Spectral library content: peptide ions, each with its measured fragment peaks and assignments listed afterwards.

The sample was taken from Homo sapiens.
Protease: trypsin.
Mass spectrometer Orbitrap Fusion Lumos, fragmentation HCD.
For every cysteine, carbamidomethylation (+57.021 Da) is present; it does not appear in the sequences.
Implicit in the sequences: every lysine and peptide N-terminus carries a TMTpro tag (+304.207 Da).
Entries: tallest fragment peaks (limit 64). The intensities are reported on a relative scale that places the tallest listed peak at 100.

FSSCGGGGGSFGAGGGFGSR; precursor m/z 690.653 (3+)
115.050 4 int. GG
120.081 40 immonium F
175.119 7 y1
178.405 100
178.412 62
178.416 6
184.071 5
205.097 5 int. FG
207.113 5
241.093 5
292.129 4 int. GSF
295.667 4
303.144 4
304.671 4
305.214 4 intact tag
319.172 9 y3
339.182 12
367.693 4
376.699 9
384.687 4
424.288 4 a1
450.713 6
452.283 27 b1
466.241 4 y4
470.218 4
479.225 10
498.730 6
507.735 7
521.304 8 b2-H2O
523.262 6 y5
527.241 7
536.748 4
539.315 20 b2
557.260 4 y13++
561.752 6
570.756 6
580.283 15 y6
590.327 3
608.336 11 b3-H2O
626.347 20 b3
637.305 61 y7
708.342 26 y8
758.382 8 a4
765.363 86 y9
768.366 6 b4-H2O
786.377 16 b4
843.399 11 b5
900.421 17 b6
912.431 35 y10
929.277 4
957.441 17 b7
999.464 11 y11
1014.463 10 b8
1056.485 11 y12
1071.483 8 b9
1113.506 8 y13
1130.523 3 a10
1140.504 13 b10-H2O
1158.517 10 b10
1170.528 4 y14
1227.545 4 y15
1284.567 4 y16
1285.574 5 y16 iso1
1821.302 3
Match probability: 0.99